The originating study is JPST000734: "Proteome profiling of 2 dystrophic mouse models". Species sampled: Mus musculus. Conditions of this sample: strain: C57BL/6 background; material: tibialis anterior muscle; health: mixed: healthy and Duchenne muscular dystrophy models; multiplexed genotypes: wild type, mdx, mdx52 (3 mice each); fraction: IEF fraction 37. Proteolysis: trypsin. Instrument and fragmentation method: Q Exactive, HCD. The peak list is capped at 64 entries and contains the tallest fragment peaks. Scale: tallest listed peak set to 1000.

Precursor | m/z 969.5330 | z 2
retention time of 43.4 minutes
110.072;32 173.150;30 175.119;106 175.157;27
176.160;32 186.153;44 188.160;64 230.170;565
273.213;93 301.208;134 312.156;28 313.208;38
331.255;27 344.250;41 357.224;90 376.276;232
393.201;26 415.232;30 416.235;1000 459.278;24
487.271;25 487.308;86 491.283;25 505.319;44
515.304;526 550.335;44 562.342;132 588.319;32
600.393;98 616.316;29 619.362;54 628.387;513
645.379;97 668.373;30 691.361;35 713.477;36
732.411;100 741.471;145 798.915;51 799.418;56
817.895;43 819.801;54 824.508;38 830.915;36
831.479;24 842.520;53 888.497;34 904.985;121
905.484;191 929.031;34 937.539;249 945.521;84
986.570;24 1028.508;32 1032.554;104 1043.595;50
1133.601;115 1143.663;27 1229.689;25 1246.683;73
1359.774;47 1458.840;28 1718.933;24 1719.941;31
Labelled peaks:
ion	m/z
b2	416.235
intact tag	230.170
b3	515.304
b4	628.387
prec-CH4SO²⁺	937.539
y1	376.276
b5	741.471
b1	301.208
y3	562.342
y10-CH4SO	1133.601
y9-CH4SO	1032.554
y5-CH4SO	732.411
a4	600.393
y4-CH4SO	645.379
a1	273.213
a3	487.308
y8-CH4SO	945.521
y11-CH4SO	1246.683
b6	842.520
b9	1043.595
y12-CH4SO	1359.774
y2	505.319
b6-H2O	824.508
a5	713.477
y4-H2O	691.361
y7-CH4SO	888.497
y13-CH4SO	1458.840
b11	1229.689
b8	986.570
y6-CH4SO	831.479
Suggested sequence: [TMT6plex]-ADVIITSGGVSM[Oxidation]GEK[TMT6plex] - high, 99%
Mods: a TMT 6/10/11-plex tag on the N-terminus, oxidation on M12 and a TMT 6/10/11-plex tag on K15
Elemental formula: C77[13C]8H146N18[15N]2O28S
Mass error: -1.6 ppm
Protein match: Gephyrin (Gphn, Q8BUV3)
Precursor neutral mass: 1937.051 Da